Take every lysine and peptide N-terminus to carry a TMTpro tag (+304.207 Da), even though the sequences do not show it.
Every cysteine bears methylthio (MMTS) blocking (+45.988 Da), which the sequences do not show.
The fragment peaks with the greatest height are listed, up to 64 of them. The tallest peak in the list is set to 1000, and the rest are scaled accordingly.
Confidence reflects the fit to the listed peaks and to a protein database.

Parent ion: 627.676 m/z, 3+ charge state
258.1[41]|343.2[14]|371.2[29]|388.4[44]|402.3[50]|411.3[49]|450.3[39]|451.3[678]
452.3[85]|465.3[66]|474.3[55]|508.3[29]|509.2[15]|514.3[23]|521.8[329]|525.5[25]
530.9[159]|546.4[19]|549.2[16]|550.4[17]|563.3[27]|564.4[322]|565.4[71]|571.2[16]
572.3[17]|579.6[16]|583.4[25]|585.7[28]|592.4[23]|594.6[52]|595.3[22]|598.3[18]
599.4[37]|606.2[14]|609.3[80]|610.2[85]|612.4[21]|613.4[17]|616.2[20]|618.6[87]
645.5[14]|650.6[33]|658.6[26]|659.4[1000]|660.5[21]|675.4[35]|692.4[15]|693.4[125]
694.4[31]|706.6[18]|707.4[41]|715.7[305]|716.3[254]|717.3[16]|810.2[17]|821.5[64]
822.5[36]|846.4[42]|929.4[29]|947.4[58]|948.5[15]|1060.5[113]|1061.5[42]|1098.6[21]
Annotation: 411.3: y4(2+) | 451.3: y1 | 452.3: y1 13C | 474.3: b6(2+) | 521.8: b7-H2O(2+) | 530.9: b7(2+) | 564.4: y2 | 565.4: y2 13C | 659.4: b9(2+) | 675.4: y3-H2O | 693.4: y3 | 694.4: y3 13C | 715.7: b10(2+) | 821.5: y4 | 822.5: y4 13C | 846.4: b5 | 929.4: b6-H2O | 947.4: b6 | 948.5: b6 13C | 1060.5: b7 | 1061.5: b7 13C
Best hit: SSACFTLQELK (confident)
Modifications: only the fixed ones
Elemental formula: C70[13C]14H139N15[15N]4O24S2
Theoretical neutral mass: 1880.0033 Da
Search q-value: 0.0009
Residues whose order the peaks leave open: S1-F5

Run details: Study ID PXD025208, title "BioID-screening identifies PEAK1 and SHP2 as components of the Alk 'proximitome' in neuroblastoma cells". Taxonomy: Homo sapiens. Experimental condition: strain: neuroblastoma cell line expressing inducible ALK-BirA*; material: cells; extract: streptavidin pull-down of biotinylated proteins. Proteins were subjected to digestion with trypsin. MS instrument: Orbitrap Fusion Lumos | fragmentation: CID. Fragment masses are of low resolution, good to about 0.5 m/z.